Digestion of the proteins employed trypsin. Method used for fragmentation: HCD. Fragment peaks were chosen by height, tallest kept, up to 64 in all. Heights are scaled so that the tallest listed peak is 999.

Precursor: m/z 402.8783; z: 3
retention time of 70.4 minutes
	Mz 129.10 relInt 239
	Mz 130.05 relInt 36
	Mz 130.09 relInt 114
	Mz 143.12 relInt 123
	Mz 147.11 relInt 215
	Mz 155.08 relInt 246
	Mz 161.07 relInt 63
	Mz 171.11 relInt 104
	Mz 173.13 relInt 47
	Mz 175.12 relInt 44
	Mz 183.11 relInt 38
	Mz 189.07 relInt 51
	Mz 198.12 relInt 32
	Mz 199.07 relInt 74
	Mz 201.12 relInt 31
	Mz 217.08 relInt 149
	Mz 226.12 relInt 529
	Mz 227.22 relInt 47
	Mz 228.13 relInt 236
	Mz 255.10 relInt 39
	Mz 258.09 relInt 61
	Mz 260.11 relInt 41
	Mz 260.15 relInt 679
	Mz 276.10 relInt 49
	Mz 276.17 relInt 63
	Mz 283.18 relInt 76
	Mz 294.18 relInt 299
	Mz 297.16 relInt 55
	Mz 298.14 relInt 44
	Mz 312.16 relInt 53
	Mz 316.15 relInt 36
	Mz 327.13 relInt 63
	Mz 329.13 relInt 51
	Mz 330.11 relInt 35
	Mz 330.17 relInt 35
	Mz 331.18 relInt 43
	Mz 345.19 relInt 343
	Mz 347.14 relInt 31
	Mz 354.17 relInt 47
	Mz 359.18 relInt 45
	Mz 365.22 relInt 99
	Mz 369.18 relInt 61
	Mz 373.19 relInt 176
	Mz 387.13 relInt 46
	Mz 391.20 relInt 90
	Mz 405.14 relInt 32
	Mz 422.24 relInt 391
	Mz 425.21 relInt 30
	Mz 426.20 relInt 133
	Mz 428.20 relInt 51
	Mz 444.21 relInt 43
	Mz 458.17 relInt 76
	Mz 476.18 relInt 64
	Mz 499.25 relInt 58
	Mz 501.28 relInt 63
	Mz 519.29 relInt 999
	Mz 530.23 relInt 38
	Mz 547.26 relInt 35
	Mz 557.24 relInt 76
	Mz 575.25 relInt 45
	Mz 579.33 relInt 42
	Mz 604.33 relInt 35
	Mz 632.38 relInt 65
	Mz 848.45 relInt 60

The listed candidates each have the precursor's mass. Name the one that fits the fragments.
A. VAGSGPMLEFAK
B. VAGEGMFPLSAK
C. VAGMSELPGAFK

C; VAGMSELPGAFK. Matched b and y fragment ions: 5 for A, 3 for B and 13 for C.

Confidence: confident, 99%
Peak identities:
y(1) 147.11
y(2) 294.18
y(3) 365.22
y(3) 2+ 183.11
y(4) 422.24
y(5) 519.29
y(5) 2+ 260.15
y(6) 632.38
y(8) 848.45
b(2) 171.11
b(3) 228.13
b(4) 359.18
b(6) 575.25
y(1)-H2O 129.10
y(1)-NH3 130.09
y(2)-H2O 276.17
b(5)-H2O 428.20
b(6)-H2O 557.24
a(2) 143.12
a(4) 331.18
a(6) 547.26
internal PG 155.08
internal GM-CO 161.07
internal GM 189.07
internal SE-H2O 199.07
internal SE 217.08
internal PGA 226.12
internal GMS-H2O 258.09
internal AGM 260.11
internal GMS 276.10
internal SEL-H2O 312.16
internal SEL 330.17
internal AGMS 347.14
internal PGAF 373.19
internal GMSE 405.14